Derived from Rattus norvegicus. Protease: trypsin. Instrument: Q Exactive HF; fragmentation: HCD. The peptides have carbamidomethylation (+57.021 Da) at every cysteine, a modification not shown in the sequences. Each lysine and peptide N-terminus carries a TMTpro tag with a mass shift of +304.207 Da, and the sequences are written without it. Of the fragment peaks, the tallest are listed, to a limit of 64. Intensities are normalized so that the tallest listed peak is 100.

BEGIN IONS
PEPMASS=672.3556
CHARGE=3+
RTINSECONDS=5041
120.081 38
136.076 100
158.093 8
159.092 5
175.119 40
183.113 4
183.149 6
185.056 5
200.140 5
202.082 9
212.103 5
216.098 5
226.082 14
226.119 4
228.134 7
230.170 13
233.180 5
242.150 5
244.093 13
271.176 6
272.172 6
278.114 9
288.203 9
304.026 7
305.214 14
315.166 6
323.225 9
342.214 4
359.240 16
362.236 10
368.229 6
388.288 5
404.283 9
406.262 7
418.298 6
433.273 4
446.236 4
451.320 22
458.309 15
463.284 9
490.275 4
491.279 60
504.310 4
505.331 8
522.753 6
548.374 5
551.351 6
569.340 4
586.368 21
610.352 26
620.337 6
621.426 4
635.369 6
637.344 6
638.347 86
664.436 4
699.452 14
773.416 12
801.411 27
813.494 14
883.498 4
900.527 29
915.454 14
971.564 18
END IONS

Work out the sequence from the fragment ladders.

Neutral precursor mass: 2014.045 Da, from m/z 672.3556 at charge 3+.

Stepping through the y ions from the C-terminus, beginning from water plus a proton (19.018):
y1 175.119: +156.101 = R
y2 288.203: +113.084 = L/I
y3 359.240: +71.037 = A
y4 458.309: +99.069 = V
y5 586.368: +128.059 = Q
y6 699.452: +113.084 = L/I
y7 813.494: +114.042 = N
y8 900.527: +87.033 = S
y9 971.564: +71.037 = A
From the last y ion to the whole peptide (MH+): 1043.49 = a gap, left open

b ladder from the N-terminus, baseline proton = 1.007:
b1 362.236: +361.229 = G with the terminal +304.21
b2 491.279: +129.043 = E
b3 638.347: +147.068 = F
b4 801.411: +163.064 = Y
b5 915.454: +114.043 = N

From b 915.454, y 971.564 and the neutral mass: 129.04 = E

Assigned peptide GEFYNEASNLQVAIR, theoretical mass 2014.044 Da. Caveat: nothing in these steps tells L from I.

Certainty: 0.99
Assignments:
ion	m/z
y1	175.119
y2	288.203
y3	359.240
y4	458.309
y5	586.368
y6	699.452
y7	813.494
y8	900.527
y9	971.564
b1	362.236
b2	491.279
b3	638.347
b4	801.411
b5	915.454
y1-NH3	158.093
y2-NH3	271.176
y3-NH3	342.214
y5-NH3	569.340
y8-NH3	883.498
b3-H2O	620.337
a2	463.284
a3	610.352
a4	773.416
internal NL-CO	200.140
internal SN	202.082
internal NE-CO	216.098
internal NE-H2O	226.082
internal NL	228.134
internal LQ	242.150
internal NE	244.093
internal YN	278.114
internal SNL	315.166
imm. F	120.081
imm. Y	136.076
intact tag	305.214